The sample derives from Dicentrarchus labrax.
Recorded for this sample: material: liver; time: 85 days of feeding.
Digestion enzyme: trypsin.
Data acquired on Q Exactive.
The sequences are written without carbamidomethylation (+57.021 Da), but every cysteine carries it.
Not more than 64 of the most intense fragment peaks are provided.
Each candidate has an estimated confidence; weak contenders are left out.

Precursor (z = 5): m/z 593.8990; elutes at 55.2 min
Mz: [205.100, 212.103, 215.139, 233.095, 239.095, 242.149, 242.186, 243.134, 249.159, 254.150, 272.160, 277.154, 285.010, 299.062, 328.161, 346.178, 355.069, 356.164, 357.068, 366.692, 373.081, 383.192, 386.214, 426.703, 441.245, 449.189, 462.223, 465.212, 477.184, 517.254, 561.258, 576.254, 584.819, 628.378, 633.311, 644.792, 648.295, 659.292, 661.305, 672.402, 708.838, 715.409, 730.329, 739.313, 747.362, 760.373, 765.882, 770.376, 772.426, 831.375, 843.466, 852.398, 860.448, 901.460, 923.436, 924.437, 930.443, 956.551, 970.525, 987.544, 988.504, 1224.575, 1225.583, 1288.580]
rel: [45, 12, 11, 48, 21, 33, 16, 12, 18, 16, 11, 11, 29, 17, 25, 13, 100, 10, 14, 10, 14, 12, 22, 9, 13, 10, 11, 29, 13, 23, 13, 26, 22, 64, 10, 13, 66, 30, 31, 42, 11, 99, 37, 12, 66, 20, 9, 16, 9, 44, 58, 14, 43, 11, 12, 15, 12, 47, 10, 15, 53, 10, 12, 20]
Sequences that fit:
1. ALSDHHVYLEGTLLKPNM[+15.9949]VTAGHSCAK, 0.99
Elemental formula: C128H205N37O40S2 | Calculated monoisotopic mass: 2964.4586 Da | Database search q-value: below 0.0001 | Species: Dicentrarchus labrax | Order taken from the database: A1-S3, D4-H6, E10-L14, P16-M18, G22-H23, S24-K27
Fragment matches: 254.150 b3-H2O | 272.160 b3 | 346.178 b9+++ | 462.223 b8++ | 465.212 y4 | 477.184 int SDHH | 633.311 a6 | 644.792 y12++ | 659.292 y6 | 661.305 b6 | 708.838 y13++ | 730.329 y7 | 760.373 b7 | 831.375 y8 | 923.436 b8 | 930.443 y9 | 1224.575 y12-CH4SO | 1225.583 y12-CH4SO isotope | 1288.580 y12